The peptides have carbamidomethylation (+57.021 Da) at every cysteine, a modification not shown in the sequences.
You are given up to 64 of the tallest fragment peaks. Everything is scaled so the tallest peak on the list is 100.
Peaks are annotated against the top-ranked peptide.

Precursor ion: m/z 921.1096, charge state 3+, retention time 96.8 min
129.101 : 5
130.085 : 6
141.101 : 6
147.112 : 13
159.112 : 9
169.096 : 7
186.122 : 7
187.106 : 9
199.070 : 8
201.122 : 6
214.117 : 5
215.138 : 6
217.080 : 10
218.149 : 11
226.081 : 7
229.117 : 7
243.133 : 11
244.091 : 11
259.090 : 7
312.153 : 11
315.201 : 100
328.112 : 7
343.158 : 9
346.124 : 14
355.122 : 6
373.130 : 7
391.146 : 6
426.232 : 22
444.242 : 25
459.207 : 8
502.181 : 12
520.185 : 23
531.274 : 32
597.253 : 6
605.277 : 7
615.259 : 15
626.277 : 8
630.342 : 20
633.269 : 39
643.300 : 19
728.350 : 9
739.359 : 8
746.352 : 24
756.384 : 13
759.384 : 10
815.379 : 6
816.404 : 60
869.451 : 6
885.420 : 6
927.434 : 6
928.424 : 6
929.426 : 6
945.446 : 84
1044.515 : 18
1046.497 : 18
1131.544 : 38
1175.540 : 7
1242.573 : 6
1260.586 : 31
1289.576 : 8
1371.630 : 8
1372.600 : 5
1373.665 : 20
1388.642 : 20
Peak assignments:
| m/z | ion |
|---|---|
| 147.112 | y_1 |
| 218.149 | y_2 |
| 315.201 | y_3 |
| 444.242 | y_4 |
| 531.274 | y_5 |
| 630.342 | y_6 |
| 759.384 | y_7 |
| 816.404 | y_8 |
| 945.446 | y_9 |
| 1044.515 | y_10 |
| 1131.544 | y_11 |
| 1260.586 | y_12 |
| 1373.665 | y_13 |
| 391.146 | b_4 |
| 520.185 | b_5 |
| 633.269 | b_6 |
| 746.352 | b_7 |
| 1046.497 | b_10 |
| 1175.540 | b_11 |
| 1289.576 | b_12 |
| 1388.642 | b_13 |
| 129.101 | y_1-H2O |
| 130.085 | y_1-NH3 |
| 201.122 | y_2-NH3 |
| 426.232 | y_4-H2O |
| 927.434 | y_9-H2O |
| 928.424 | y_9-NH3 |
| 1242.573 | y_12-H2O |
| 244.091 | b_3-H2O |
| 373.130 | b_4-H2O |
| 615.259 | b_6-H2O |
| 815.379 | b_8-H2O |
| 1371.630 | b_13-NH3 |
| 605.277 | a_6 |
| 141.101 | internal PA-CO |
| 159.112 | internal SV-CO |
| 169.096 | internal PA |
| 186.122 | internal NV-CO |
| 187.106 | internal SV |
| 199.070 | internal SE-H2O |
| 214.117 | internal NV |
| 215.138 | internal EI-CO |
| 217.080 | internal SE |
| 229.117 | internal VE |
| 243.133 | internal EI |
| 259.090 | internal EE |
| 328.112 | internal SEE-H2O |
| 343.158 | internal NVE |
| 346.124 | internal SEE |
| 459.207 | internal SEEI |
| 929.426 | y_9-NH3 13C |
Candidate: SSSEEIISNVENVLESVEGEVSEPAK
Confidence in the match: high
Alternative assignments: n/a
Mods: none; Formula: C115H189N29O49; Theoretical neutral mass: 2760.3189 Da; Precursor mass error: -4.3 ppm; Share of listed intensity explained: 88%; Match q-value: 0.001; Cleavage: one end was not made by the enzyme

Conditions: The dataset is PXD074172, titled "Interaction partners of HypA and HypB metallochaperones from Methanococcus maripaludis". Organism: Methanococcus maripaludis. Sample conditions: material: Strep-Tactin affinity-purified protein complexes. For digestion, trypsin was used. The measurements were made on Orbitrap Fusion Lumos.